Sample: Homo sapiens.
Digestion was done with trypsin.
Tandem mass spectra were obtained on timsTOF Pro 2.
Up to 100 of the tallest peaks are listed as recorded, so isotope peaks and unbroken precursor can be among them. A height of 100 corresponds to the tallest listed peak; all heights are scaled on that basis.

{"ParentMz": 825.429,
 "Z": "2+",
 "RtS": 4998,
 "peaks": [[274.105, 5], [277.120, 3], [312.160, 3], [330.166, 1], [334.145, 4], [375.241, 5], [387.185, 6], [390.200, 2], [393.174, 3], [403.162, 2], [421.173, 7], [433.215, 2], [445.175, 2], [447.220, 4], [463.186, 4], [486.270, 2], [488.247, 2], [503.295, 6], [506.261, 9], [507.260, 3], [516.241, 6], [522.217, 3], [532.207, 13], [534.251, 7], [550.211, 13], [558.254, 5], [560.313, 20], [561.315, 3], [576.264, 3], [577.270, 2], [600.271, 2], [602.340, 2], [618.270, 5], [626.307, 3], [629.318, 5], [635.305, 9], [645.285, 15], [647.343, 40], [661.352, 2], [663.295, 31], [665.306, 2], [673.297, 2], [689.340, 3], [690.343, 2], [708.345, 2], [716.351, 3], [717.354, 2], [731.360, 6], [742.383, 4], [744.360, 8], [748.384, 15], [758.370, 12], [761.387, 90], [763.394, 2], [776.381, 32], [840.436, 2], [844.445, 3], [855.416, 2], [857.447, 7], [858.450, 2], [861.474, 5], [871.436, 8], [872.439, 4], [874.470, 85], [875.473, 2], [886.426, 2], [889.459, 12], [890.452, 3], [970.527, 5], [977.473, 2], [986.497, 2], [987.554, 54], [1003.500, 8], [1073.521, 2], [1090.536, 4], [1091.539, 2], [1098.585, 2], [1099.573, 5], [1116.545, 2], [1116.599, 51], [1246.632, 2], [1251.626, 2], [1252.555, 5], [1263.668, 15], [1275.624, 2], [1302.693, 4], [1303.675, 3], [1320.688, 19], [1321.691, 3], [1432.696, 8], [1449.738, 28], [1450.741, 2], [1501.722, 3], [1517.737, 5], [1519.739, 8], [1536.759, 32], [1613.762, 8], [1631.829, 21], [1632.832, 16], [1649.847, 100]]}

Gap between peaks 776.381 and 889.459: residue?
The spacing comes out at 113.078. That corresponds to leucine or isoleucine (L/I), residue mass 113.084.

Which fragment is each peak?
y4 at 503.30; y5 +G at 560.31; y6 +S at 647.34; y7 +N at 761.39; y8 +L at 874.47; y9 +L at 987.55; y10 +E at 1116.60; y11 +F at 1263.67; y12 +G at 1320.69; y13 +E at 1449.74; y14 +S at 1536.76; b3 +ISE at 330.17; b4 +G at 387.19; b5 +F at 534.25; b6 +E at 663.30; b7 +L at 776.38; b8 +L at 889.46; b9 +N at 1003.50; b10 +S at 1090.54; b12 +GQ at 1275.62; y4-NH3 at 486.27; y7-NH3 at 744.36; y8-NH3 at 857.45; y9-NH3 at 970.53; y10-H2O at 1098.59; y10-NH3 at 1099.57; y11-NH3 at 1246.63; y12-H2O at 1302.69; y12-NH3 at 1303.68; y13-NH3 at 1432.70; y13-H2O++ at 716.35; y14-NH3 at 1519.74; b3-H2O at 312.16; b5-H2O at 516.24; b6-H2O at 645.29; b7-H2O at 758.37; b10-NH3 at 1073.52; a5 at 506.26; a6 at 635.31; a7 at 748.38; a8 at 861.47; precursor at 1649.85; internal FEL at 390.20; internal SEGF at 421.17; internal GFEL at 447.22; a5 isotope at 507.26; y5 isotope at 561.32; y8-NH3 isotope at 858.45; y8 isotope at 875.47; b10 isotope at 1091.54; y12 isotope at 1321.69; y13 isotope at 1450.74

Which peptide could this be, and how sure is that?
ISEGFELLNSGQSIR
Est. probability: 0.99
Runners-up: none

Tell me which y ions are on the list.
y4, y5, y6, y7, y8, y9, y10, y11, y12, y13 and y14.

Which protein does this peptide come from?
All-trans-retinol dehydrogenase [NAD(+)] ADH7 (ADH7, P40394), residues 367 to 381.

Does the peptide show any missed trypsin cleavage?
Missed sites: 0.